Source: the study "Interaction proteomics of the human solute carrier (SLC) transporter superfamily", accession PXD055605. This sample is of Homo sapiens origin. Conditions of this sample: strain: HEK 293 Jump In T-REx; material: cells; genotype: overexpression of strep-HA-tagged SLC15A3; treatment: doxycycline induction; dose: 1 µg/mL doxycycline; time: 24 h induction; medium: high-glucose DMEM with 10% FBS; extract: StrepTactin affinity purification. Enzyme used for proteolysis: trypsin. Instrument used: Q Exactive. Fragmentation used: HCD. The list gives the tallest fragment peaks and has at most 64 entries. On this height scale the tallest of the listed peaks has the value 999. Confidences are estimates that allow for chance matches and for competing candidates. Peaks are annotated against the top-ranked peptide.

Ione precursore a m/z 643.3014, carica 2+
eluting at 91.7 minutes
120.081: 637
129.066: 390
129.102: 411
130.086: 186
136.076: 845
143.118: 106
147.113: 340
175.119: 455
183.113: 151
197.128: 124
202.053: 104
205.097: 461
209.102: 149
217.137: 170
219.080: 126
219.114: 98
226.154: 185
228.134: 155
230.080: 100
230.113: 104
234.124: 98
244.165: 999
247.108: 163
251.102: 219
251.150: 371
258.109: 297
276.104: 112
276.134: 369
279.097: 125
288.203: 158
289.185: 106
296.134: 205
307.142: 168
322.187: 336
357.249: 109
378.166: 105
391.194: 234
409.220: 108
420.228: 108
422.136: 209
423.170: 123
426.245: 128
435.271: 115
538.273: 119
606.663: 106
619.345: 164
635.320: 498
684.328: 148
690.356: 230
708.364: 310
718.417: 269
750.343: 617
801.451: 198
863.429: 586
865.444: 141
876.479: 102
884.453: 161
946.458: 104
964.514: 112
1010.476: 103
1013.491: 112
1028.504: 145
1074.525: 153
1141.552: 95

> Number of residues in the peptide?
11 residues in total.

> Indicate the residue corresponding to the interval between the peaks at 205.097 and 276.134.
Taking the difference yields 71.037, in agreement with alanine (A), residue mass 71.037.

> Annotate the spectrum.
120.081 (immonium F) | 175.119 (y1) | 205.097 (b2) | 276.104 (internal GAM(+15.99)) | 276.134 (b3) | 391.194 (y3) | 423.170 (b4) | 635.320 (y5) | 750.343 (y6) | 863.429 (y7) | 1010.476 (y8) | 1074.525 (y10-CH4SO)

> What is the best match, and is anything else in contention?
FGAM(+15.99)LDMLTDR
Conf.: firm
Could also be: none in contention

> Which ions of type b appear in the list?
b2, b3 and b4.